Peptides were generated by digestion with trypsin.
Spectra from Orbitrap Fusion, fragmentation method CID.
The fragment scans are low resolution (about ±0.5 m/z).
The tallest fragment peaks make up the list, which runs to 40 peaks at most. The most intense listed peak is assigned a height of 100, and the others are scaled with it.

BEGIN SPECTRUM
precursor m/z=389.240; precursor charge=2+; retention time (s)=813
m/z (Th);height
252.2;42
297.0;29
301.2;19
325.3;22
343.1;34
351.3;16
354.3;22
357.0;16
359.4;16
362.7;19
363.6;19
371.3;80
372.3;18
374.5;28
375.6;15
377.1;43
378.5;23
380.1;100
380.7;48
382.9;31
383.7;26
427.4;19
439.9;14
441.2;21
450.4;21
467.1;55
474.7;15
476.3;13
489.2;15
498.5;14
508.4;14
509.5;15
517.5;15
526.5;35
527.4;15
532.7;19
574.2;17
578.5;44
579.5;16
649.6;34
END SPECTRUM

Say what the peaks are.
252.2 y2; 351.3 y3; 450.4 y4; 578.5 y6; 649.6 y7; 325.3 y7++; 427.4 b6; 526.5 b7; 508.4 b7-H2O; 380.1 precursor-H2O++; 527.4 b7 13C; 579.5 y6 13C

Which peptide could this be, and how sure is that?
AGAGAVVPK(+8.01)
Posterior probability: 98%

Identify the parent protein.
NADH dehydrogenase [ubiquinone] iron-sulfur protein 7, mitochondrial (Ndufs7, Q9DC70), residues 54 to 62.

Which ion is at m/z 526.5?
The annotation at m/z 526.5 is b7, which stands for the first 7 residues (AGAGAVV), charge 1+.